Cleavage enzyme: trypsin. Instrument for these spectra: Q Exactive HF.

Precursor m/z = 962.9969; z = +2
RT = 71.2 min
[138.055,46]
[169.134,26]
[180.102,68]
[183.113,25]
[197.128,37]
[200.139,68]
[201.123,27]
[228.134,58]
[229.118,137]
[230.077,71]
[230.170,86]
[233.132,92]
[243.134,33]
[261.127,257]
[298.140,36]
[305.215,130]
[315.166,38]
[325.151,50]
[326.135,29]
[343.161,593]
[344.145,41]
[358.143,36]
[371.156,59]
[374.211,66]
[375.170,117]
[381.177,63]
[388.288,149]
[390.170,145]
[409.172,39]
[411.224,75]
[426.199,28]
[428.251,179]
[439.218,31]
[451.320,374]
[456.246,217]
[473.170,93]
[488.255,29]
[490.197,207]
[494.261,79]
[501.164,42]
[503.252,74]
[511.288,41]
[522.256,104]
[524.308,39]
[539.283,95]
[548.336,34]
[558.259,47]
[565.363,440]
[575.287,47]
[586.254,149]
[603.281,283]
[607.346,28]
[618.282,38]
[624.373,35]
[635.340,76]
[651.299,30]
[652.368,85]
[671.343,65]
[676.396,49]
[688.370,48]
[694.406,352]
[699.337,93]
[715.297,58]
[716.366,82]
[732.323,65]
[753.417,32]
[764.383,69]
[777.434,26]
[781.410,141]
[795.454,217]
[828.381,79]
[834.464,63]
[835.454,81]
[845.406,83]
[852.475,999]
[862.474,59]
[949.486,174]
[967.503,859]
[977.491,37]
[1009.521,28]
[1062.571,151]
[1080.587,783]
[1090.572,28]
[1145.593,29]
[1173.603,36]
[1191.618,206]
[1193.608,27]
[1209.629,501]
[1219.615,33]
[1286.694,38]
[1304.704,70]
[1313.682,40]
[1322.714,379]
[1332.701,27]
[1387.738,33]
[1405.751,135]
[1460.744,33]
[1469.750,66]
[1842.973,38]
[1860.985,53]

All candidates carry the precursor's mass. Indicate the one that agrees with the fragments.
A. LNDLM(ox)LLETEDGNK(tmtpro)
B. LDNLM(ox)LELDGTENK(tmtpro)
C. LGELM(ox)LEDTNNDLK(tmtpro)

B
Matched b and y ions by option: 11 for A, 16 for B and 1 for C.

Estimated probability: 0.99
Ion assignments:
mz,ion
200.139,int. NL-CO
201.123,a2
228.134,int. NL
229.118,b2
230.077,int. DN
233.132,int. LM(ox)-CO
243.134,int. LE
261.127,int. LM(ox)
305.215,tag ion
315.166,a3
325.151,b3-H2O
326.135,b3-NH3
343.161,b3
374.211,int. LM(ox)L
375.170,int. NLM(ox)
390.170,int. M(ox)LE
428.251,a4
439.218,b4-NH3
451.320,y1
456.246,b4
488.255,int. NLM(ox)L
490.197,int. DNLM(ox)
503.252,int. LM(ox)LE
539.283,b5-CH4SO
548.336,y2-NH3
565.363,y2
575.287,a5
586.254,b5-NH3
603.281,b5
652.368,b6-CH4SO
676.396,y3-H2O
688.370,a6
694.406,y3
699.337,b6-NH3
716.366,b6
781.410,b7-CH4SO
795.454,y4
828.381,b7-NH3
834.464,y5-H2O
835.454,y5-NH3
845.406,b7
852.475,y5
949.486,y6-H2O
967.503,y6
1009.521,b9-CH4SO
1062.571,y7-H2O
1080.587,y7
1191.618,y8-H2O
1209.629,y8
1304.704,y9-H2O
1322.714,y9
1405.751,y10-CH4SO
1469.750,y10